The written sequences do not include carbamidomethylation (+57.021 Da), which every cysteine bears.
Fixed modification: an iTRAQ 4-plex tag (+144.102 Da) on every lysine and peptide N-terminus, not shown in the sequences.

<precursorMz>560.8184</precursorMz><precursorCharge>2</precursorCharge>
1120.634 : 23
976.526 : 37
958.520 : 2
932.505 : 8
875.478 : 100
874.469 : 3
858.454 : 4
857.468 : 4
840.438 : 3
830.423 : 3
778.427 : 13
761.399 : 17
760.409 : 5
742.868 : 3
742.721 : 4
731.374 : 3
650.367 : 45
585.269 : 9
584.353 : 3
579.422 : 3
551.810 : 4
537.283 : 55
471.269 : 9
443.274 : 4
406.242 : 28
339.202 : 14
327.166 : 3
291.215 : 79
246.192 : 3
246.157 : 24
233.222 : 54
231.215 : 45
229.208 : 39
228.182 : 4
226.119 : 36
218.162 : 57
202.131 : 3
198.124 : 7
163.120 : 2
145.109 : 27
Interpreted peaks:
291.215,y1 +K
406.242,y2 +D
537.283,y3 +M
650.367,y4 +I
778.427,y5 +Q
875.478,y6 +P
246.157,b1 +T
471.269,b3 +PQ
584.353,b4 +I
830.423,b6 +MD
760.409,y5-H2O
761.399,y5-NH3
857.468,y6-H2O
858.454,y6-NH3
218.162,a1
443.274,a3
551.810,precursor-H2O^2
1120.634,precursor
198.124,int(PQ-CO)
226.119,int(PQ)
339.202,int(PQI)
585.269,int(PQIMD)
145.109,intact tag
Rank 1: TPQIMDK
How sure: 99%
Not ruled out: none
Modified residues: only the fixed ones
Molecular formula: C43[13C]6H85N11[15N]2O14S
Calculated mass: 1119.6202 Da
Mass error: +1.9 ppm
Cleavages seen: 6 of 6
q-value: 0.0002
Protein: Threonine--tRNA ligase (thrS, Q5F9U4)
Position in protein: 294-300
Species: Neisseria gonorrhoeae
Observed mass: 1119.622 Da

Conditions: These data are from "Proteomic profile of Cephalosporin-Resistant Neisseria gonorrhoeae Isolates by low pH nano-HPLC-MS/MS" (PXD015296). The sample originates from Neisseria gonorrhoeae. Sample conditions: material: cells; medium: GC agar; time: 20 h growth; extract: whole-cell lysate, tryptic peptides; itraq channels: reference strain ATCC 49226 (114) and three cephalosporin-resistant clinical isolates (115, 116, 117). Enzyme: trypsin. Spectra from Q Exactive.